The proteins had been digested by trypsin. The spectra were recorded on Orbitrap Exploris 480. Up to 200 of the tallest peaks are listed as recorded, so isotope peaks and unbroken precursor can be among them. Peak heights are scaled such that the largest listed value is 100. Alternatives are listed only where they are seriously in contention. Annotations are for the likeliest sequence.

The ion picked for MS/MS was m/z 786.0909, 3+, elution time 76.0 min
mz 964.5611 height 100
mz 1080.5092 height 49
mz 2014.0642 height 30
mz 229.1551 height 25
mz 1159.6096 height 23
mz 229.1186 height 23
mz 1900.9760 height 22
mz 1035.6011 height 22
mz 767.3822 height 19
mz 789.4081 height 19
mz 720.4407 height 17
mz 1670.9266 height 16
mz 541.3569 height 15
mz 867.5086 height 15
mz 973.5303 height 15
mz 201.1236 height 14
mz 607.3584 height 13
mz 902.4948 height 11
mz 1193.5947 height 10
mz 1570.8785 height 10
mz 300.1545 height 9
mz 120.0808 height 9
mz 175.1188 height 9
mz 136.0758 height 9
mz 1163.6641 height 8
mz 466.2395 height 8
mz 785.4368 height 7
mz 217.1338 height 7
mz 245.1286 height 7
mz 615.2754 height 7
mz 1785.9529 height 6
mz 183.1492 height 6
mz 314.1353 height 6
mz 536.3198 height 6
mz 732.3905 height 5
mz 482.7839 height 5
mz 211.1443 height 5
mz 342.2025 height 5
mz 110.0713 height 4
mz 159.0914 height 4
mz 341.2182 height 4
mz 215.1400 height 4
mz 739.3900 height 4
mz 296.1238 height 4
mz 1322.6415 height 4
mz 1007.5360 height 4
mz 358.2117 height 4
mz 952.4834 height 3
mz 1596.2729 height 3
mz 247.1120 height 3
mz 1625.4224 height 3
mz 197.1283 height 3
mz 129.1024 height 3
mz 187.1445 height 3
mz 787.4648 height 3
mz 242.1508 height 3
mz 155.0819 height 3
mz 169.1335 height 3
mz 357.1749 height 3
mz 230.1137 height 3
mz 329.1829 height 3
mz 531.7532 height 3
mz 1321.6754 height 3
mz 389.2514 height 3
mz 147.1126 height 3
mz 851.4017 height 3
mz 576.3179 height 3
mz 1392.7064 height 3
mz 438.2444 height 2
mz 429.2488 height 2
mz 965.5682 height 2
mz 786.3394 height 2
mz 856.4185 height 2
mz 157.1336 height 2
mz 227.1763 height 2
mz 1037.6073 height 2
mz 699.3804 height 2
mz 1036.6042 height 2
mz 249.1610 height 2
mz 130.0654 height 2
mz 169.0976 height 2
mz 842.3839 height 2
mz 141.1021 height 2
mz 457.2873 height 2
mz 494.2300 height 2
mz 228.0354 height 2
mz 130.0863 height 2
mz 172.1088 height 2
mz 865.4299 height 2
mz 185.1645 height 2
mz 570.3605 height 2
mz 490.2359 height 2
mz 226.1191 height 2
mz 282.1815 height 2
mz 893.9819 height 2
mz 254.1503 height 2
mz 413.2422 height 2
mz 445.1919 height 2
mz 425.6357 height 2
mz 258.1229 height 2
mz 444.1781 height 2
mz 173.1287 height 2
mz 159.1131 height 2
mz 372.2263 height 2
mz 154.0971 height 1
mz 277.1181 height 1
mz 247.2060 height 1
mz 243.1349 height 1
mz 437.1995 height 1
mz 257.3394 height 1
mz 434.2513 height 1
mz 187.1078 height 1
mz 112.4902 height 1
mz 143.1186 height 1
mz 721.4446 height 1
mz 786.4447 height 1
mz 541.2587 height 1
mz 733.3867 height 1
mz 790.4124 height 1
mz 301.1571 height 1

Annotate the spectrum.
175.1188: y(1) +R, 389.2514: y(3) +LT, 536.3198: y(4) +F, 607.3584: y(5) +A, 720.4407: y(6) +L, 867.5086: y(7) +F, 964.5611: y(8) +P, 482.7839: y(8)^2+, 1035.6011: y(9) +A, 1163.6641: y(10) +Q, 230.1137: b(2) +TQ, 329.1829: b(3) +V, 466.2395: b(4) +H, 767.3822: b(7) +PGF, 1080.5092: b(10) +PTD, 1193.5947: b(11) +L, 1392.7064: b(13) +QA, 372.2263: y(3)-NH3, 531.7532: b(10)-H2O^2+, 438.2444: a(4), 739.3900: a(7), 141.1021: int. AP-CO, 155.0819: int. PG, 169.0976: int. AP, 187.1445: int. LT-CO, 197.1283: int. LT-H2O, 201.1236: int. DL-CO, 215.1400: int. LT, 217.1338: int. FP-CO, 229.1186: int. DL, 242.1508: int. LQ, 245.1286: int. FP, 296.1238: int. PTD-H2O, 314.1353: int. PTD, 357.1749: int. DLQ, 358.2117: int. PFL, 429.2488: int. APFL, 576.3179: int. PFLAF, 615.2754: int. PGFPTD, 110.0713: immonium H, 120.0808: immonium F, 721.4446: y(6) isotope, 965.5682: y(8) isotope, 1036.6042: y(9) isotope, 1037.6073: y(9) 2nd isotope

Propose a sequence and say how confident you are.
TQVHPGFPTDLQAPFLAFLTR [0.90]

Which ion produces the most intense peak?
m/z 964.5611 is due to y(8), that is, the last 8 residues (PFLAFLTR), charge 1+.

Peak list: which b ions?
b2, b3, b4, b7, b10, b11 and b13.

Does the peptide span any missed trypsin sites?
The peptide contains none.

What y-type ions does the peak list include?
y1, y3, y4, y5, y6, y7, y8, y9 and y10.